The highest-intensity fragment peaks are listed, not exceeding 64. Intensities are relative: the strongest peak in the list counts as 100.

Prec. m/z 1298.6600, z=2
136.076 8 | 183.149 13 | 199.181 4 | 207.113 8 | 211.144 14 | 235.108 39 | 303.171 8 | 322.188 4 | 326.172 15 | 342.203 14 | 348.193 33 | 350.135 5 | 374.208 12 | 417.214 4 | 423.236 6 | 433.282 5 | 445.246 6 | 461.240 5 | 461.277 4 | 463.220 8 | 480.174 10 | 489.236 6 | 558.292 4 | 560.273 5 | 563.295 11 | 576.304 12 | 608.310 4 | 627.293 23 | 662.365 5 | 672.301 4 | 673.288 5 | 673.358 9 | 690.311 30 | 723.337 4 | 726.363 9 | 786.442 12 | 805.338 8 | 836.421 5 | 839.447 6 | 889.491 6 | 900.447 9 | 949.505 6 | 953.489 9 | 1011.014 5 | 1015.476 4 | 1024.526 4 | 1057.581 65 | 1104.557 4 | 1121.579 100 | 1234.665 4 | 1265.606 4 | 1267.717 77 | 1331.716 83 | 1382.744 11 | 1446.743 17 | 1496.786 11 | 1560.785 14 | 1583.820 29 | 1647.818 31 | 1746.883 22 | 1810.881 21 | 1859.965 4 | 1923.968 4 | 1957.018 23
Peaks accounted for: 136.08 imm. Y, 183.15 internal PI-CO, 207.11 a2, 211.14 internal PI, 235.11 b2, 322.19 y2, 326.17 internal IDP, 342.20 internal IID, 348.19 b3, 374.21 internal PIY, 417.21 internal LVGM(ox), 423.24 y3, 433.28 a4, 461.24 internal PIYS, 461.28 b4, 480.17 internal YSND, 489.24 internal DPIY, 558.29 b5-H2O, 563.30 y5-CH4SO, 576.30 b5, 627.29 y5, 662.37 y6-CH4SO, 673.36 b6, 690.31 internal PIYSND, 726.36 y6, 786.44 b7, 839.45 y7, 889.49 y8-CH4SO, 949.51 b8, 953.49 y8, 1011.01 y18(2+), 1024.53 y9, 1057.58 y10-CH4SO, 1104.56 y10-NH3, 1121.58 y10, 1234.67 y11, 1265.61 b11, 1267.72 y12-CH4SO, 1331.72 y12, 1382.74 y13-CH4SO, 1446.74 y13, 1496.79 y14-CH4SO, 1560.79 y14, 1583.82 y15-CH4SO, 1647.82 y15, 1746.88 y16-CH4SO, 1810.88 y16, 1859.97 y17-CH4SO, 1923.97 y17, 1957.02 y18-CH4SO
Best match: YAIIDPIYSNDPIPANLVGM(ox)TFR (0.99)
Mods: oxidation on M20
Theoretical neutral mass: 2595.3043 Da
Explained intensity: 92%
Order not shown by the fragments: Y1-A2, G19-M20, F22-R23

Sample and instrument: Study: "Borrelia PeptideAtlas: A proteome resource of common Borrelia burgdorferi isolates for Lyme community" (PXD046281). Species: Borreliella burgdorferi. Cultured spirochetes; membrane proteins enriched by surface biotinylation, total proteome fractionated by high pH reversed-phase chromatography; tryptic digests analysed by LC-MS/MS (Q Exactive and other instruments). The sample: run type: fraction series; strain: B31-5A4; extract: total proteome, high pH reversed-phase fractionation; fraction: fraction 8.